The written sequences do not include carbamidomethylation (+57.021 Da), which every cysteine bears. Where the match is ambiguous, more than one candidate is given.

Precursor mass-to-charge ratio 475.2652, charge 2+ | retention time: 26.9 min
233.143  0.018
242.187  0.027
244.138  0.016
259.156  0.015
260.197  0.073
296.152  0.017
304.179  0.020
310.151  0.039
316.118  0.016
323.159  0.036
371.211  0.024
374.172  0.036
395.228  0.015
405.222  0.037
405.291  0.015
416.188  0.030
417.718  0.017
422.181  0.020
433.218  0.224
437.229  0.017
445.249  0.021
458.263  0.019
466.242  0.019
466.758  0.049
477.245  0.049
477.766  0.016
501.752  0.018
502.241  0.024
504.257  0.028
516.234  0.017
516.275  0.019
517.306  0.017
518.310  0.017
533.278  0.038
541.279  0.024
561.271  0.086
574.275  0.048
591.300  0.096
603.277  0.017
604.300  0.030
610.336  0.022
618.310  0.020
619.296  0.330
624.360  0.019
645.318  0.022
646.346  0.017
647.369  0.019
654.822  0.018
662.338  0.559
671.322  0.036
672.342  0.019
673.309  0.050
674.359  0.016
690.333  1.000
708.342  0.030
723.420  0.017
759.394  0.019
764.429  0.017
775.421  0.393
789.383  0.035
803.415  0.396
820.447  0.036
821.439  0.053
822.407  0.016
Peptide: RFEWALK [0.85] or something else [0.15]
PTMs: none
Monoisotopic mass: 948.5181 Da
Explained intensity: 75%
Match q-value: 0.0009
Precursor neutral mass: 948.516 Da
Order taken from the database: R1-F2
Annotated peaks: 242.19 is y2-H2O+, 259.16 is y4++, 260.20 is y2+, 304.18 is b2+, 310.15 is b4++, 405.22 is a3+, 416.19 is b3-NH3+, 433.22 is b3+, 466.76 is prec-NH3++, 517.31 is y4+, 591.30 is a4+, 619.30 is b4+, 646.35 is y5+, 662.34 is a5+, 673.31 is b5-NH3+, 690.33 is b5+, 775.42 is y6-H2O+, 803.42 is b6+

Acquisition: Derived from Flavobacterium sp. F52. Sample details: strain: DSM2064 (UW101); material: whole cells; medium: minimal A medium with xyloglucan. Cleavage enzyme: trypsin. Spectrometer: Orbitrap Fusion.